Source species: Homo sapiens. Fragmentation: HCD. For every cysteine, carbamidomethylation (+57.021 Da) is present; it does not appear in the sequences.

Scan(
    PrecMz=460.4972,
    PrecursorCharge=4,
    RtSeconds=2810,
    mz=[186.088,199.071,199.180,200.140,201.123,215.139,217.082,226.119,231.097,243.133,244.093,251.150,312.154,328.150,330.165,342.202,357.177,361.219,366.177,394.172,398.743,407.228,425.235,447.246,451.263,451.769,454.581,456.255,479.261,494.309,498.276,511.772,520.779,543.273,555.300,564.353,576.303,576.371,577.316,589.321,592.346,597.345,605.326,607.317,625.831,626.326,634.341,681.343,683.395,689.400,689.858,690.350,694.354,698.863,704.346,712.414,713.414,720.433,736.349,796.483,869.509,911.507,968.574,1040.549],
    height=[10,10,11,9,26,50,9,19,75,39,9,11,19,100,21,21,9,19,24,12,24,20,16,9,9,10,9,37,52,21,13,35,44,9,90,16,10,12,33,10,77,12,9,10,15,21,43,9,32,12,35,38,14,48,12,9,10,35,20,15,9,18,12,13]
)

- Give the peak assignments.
  199.071: internal ES-H2O
201.123: internal SI
215.139: a2
217.082: internal ES
243.133: b2
244.093: internal EN
312.154: b3-H2O
330.165: b3
342.202: y6 2+
357.177: internal IEN
361.219: y3
398.743: y7 2+
425.235: b4-H2O
447.246: y8-H2O 2+
456.255: y8 2+
498.276: y4
511.772: y9-H2O 2+
520.779: y9 2+
555.300: y5
577.316: y10 2+
625.831: y11-NH3 2+
634.341: y11 2+
683.395: y6
689.858: y12-H2O 2+
690.350: y12-NH3 2+
698.863: y12 2+
796.483: y7
911.507: y8
1040.549: y9

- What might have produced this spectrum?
  IESIENLEDLKGHSVR
Reliability: 99%

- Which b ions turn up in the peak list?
  b2 and b3.

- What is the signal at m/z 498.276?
  Ion y4 is the peak at m/z 498.276: the last 4 residues (HSVR), charge 1+.

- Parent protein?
  DNA replication licensing factor MCM2 (MCM2, P49736), residues 168 to 183.

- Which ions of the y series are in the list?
  y3, y4, y5, y6, y7, y8, y9, y10, y11 and y12.